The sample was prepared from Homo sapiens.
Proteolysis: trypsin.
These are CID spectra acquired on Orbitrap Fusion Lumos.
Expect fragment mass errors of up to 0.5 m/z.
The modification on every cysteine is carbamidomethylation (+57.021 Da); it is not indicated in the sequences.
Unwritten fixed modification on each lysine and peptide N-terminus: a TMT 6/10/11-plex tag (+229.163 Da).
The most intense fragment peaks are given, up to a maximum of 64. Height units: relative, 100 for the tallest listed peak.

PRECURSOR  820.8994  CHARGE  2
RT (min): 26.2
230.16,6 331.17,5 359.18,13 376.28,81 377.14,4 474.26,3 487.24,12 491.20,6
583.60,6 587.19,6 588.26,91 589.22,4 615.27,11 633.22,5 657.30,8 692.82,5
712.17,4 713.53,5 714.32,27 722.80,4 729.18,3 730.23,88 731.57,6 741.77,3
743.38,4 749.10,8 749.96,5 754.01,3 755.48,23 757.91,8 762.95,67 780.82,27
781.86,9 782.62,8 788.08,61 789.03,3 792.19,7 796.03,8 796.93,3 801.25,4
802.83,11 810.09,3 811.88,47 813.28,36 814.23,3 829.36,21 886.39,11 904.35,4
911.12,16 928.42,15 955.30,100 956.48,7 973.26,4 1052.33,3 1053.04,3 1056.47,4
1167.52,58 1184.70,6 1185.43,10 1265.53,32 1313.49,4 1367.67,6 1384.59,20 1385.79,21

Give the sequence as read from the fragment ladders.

From precursor m/z 820.8994 and charge 2+, the neutral mass comes to 1639.784 Da.

y ladder (C-terminus first), start = water + proton (19.018):
y1 376.28: +357.26 = K(+229.16)
y2 491.20: +114.92 = D
y3 588.26: +97.06 = P
y 755.48: +167.22 = a stretch that the mass alone does not identify
y 911.12: +155.64 = tentatively R, or G + V, order unknown
Going from the last y ion to the whole peptide (MH+): 729.67 = a stretch that the mass alone does not identify

b ions, from the N-terminus, starting at a proton (1.007):
b1 359.18: +358.17 = E with the terminal +229.16
b2 487.24: +128.06 = Q
b3 615.27: +128.03 = Q
b4 730.23: +114.96 = D
b5 829.36: +99.13 = V
b6 886.39: +57.03 = G
b 1265.53: +379.14 = a stretch that the mass alone does not identify
How far from the last b ion to MH+ minus water? 357.25 = K(+229.16)

Combined: EQQDVG[gap 167.22]PDK. These steps give only the mass of each gap.

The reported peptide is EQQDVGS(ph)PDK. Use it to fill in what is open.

Gap 167.22 -> S(ph) (166.998)
Peptide mass: 1639.786 Da (calculated).

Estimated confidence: confident
Annotation: 376.28 is y1; 491.20 is y2; 588.26 is y3; 755.48 is y4; 911.12 is y6; 359.18 is b1; 487.24 is b2; 615.27 is b3; 730.23 is b4; 829.36 is b5; 886.39 is b6; 1265.53 is b9; 474.26 is y2-NH3; 657.30 is y4-H3PO4; 714.32 is y5-H3PO4; 813.28 is y6-H3PO4; 928.42 is y7-H3PO4; 1056.47 is y8-H3PO4; 1184.70 is y9-H3PO4; 712.17 is b4-H2O; 955.30 is b7-H3PO4; 1052.33 is b8-H3PO4; 1167.52 is b9-H3PO4; 331.17 is a1; 587.19 is a3; 811.88 is prec-H2O++; 377.14 is y1 isotope; 589.22 is y3 isotope; 814.23 is y6-H3PO4 isotope; 956.48 is b7-H3PO4 isotope